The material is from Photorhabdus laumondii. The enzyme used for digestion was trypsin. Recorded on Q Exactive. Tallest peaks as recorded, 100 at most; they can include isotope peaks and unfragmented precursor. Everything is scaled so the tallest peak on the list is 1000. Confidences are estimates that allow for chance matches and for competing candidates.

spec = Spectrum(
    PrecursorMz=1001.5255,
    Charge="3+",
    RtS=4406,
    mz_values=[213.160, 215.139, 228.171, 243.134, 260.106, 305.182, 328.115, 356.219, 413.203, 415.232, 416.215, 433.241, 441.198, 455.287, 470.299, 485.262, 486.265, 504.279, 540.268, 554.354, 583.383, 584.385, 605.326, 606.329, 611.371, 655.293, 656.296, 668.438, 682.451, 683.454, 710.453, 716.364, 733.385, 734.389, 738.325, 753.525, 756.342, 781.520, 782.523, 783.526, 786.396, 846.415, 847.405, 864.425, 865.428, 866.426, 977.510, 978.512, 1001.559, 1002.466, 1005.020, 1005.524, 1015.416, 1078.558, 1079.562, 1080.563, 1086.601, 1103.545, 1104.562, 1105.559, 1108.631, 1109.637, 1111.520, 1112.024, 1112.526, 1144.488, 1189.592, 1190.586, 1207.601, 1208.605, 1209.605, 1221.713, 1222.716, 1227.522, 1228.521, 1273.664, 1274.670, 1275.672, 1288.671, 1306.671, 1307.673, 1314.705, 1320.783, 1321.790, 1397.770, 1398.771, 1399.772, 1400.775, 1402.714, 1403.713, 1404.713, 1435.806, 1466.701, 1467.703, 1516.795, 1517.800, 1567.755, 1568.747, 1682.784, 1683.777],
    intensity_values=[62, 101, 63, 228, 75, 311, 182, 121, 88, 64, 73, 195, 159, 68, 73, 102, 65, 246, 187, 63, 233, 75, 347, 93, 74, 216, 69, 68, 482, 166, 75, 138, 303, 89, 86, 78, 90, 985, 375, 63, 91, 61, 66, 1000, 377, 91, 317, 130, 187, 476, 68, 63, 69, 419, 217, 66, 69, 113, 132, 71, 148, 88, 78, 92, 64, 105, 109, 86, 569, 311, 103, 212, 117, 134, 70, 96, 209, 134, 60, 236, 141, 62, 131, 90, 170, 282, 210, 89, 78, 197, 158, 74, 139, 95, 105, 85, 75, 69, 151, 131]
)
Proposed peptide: VKIEIVVPDDIVDTC[+57.0215]VETIMQTAQTGK
Confidence: 0.90
Runners-up: none
Modifications: carbamidomethylation on C15
Molecular formula: C129H220N32O45S2
Mass error: +6.5 ppm
Intensity explained: 72%
From protein: Nitrogen regulatory protein P-II (glnB, A0A6L9JPJ3)
Taxon: Photorhabdus laumondii
Neutral mass: 3001.555 Da
Residues whose order the peaks leave open: V1-K2, I3-E4, P8-D10, T25-K27
Assigned peaks:
213.160,internal IV
215.139,internal TI
228.171,b2
260.106,internal C[+57.0215]V
305.182,y3
328.115,internal PDD
415.232,y4-H2O
416.215,y4-NH3
433.241,y4
441.198,internal PDDI
455.287,internal IEIV
470.299,b4
504.279,y5
540.268,internal PDDIV
583.383,b5
584.385,b5 isotope
605.326,y6
606.329,y6 isotope
655.293,internal PDDIVD
656.296,internal PDDIVD isotope
682.451,b6
683.454,b6 isotope
716.364,y7-NH3
733.385,y7
734.389,y7 isotope
753.525,a7
781.520,b7
782.523,b7 isotope
783.526,b7 2nd isotope
846.415,y8-H2O
847.405,y8-NH3
864.425,y8
865.428,y8 isotope
866.426,y8 2nd isotope
977.510,y9
978.512,y9 isotope
1078.558,y10
1079.562,y10 isotope
1080.563,y10 2nd isotope
1108.631,b10
1109.637,b10 isotope
1111.520,y20++
1112.024,y20++ isotope
1112.526,y20++ 2nd isotope
1189.592,y11-H2O
1190.586,y11-H2O isotope
1207.601,y11
1208.605,y11 isotope
1209.605,y11 2nd isotope
1221.713,b11
1222.716,b11 isotope
1288.671,y12-H2O
1306.671,y12
1307.673,y12 isotope
1320.783,b12
1321.790,b12 isotope
1435.806,b13
1466.701,y13
1467.703,y13 isotope
1567.755,y14
1568.747,y14 isotope
1682.784,y15
1683.777,y15 isotope
Probably co-isolated: ELLEIEGLDEETIEVLR, 2+, precursor 1000.53. Ions: b2 243.134, b3 356.219, b4 485.262, y11 1273.664, y12 1402.714